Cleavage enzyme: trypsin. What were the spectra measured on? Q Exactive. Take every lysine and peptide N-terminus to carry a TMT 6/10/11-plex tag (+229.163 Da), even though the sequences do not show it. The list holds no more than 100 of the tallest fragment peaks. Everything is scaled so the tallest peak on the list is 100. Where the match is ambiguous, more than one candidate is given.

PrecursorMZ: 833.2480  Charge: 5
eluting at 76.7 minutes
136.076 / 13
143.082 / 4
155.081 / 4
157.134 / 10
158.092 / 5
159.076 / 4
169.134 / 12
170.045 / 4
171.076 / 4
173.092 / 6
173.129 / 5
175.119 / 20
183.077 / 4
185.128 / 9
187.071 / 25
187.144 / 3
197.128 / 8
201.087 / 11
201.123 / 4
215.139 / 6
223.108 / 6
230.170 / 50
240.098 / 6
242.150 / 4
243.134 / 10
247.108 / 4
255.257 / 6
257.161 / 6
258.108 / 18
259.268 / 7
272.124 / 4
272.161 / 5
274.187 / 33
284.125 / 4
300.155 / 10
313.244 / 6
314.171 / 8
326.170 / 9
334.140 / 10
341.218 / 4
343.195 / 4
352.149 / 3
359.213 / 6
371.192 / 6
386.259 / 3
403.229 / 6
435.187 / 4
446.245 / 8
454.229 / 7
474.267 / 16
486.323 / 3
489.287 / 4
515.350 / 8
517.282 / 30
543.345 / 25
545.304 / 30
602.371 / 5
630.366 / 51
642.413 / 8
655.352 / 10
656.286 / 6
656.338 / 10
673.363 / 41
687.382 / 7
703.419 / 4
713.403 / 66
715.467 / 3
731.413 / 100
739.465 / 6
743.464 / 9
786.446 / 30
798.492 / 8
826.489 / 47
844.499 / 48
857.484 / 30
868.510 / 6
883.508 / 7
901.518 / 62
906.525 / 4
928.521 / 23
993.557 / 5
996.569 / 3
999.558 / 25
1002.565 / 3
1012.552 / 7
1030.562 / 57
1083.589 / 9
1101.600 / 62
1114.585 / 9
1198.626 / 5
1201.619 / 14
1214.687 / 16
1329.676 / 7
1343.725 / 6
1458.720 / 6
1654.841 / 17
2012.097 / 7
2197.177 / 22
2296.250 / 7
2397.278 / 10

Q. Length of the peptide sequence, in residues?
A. The peptide has 36 residues.

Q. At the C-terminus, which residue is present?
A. That is arginine (R).

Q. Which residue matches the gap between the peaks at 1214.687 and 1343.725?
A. A gap of 129.038 fits glutamate (E), residue mass 129.043.

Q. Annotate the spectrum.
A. 136.076 (immonium Y); 143.082 (internal-AA); 155.081 (internal-AT-18); 157.134 (internal-AL-28); 158.092 (y1-17); 159.076 (internal-SA); 169.134 (internal-PV-28); 173.092 (internal-AT); 173.129 (internal-TV-28); 175.119 (y1); 183.077 (internal-EA-18); 185.128 (internal-AL); 187.071 (internal-GE); 187.144 (internal-LT-28); 197.128 (internal-PV); 201.087 (internal-EA); 201.123 (internal-TV); 215.139 (internal-LT); 230.170 (cleaved tag); 240.098 (internal-EQ-18); 242.150 (internal-IQ); 243.134 (internal-LE); 257.161 (y2-17); 258.108 (internal-EQ); 272.124 (internal-AAE); 272.161 (internal-SAL); 274.187 (y2); 300.155 (internal-IGE); 314.171 (internal-EAL); 326.170 (internal-PVE); 334.140 (internal-TSY-18); 352.149 (internal-TSY); 359.213 (b1); 371.192 (internal-IGEA); 403.229 (y3); 446.245 (b2); 454.229 (internal-PVEQ); 474.267 (y4); 486.323 (internal-QK); 489.287 (a3); 517.282 (b3); 543.345 (internal-GQK); 545.304 (y5); 602.371 (a4); 630.366 (b4); 642.413 (internal-VGQK); 655.352 (y6-18); 656.286 (internal-PVEQSD); 656.338 (y6-17); 673.363 (y6); 703.419 (a5); 713.403 (b5-18); 731.413 (b5); 786.446 (y7); 826.489 (b6-18); 844.499 (b6); 857.484 (y8); 883.508 (b7-18); 901.518 (b7); 928.521 (y9); 999.558 (y10); 1002.565 (a8); 1012.552 (b8-18); 1030.562 (b8); 1083.589 (b9-18); 1101.600 (b9); 1114.585 (y11); 1201.619 (y12); 1214.687 (b10); 1329.676 (y13); 1343.725 (b11); 1458.720 (y14); 1654.841 (y16); 2012.097 (y17); 2197.177 (y19); 2296.250 (y20); 2397.278 (y21)

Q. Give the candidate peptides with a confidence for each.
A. {"ESALTIGEALEATSYTVGQKPVEQSDAAAIQAAEVR": "99%"}

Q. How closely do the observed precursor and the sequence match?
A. From the calculated m/z, 833.2442, an error of +4.5 ppm follows.

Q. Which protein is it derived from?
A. SMP domain-containing protein (KIW84_065611, A0A9D4WDI4, Pisum sativum), residues 128 to 163.

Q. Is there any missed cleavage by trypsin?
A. Zero.

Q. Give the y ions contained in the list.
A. y1, y2, y3, y4, y5, y6, y7, y8, y9, y10, y11, y12, y13, y14, y16, y17, y19, y20 and y21.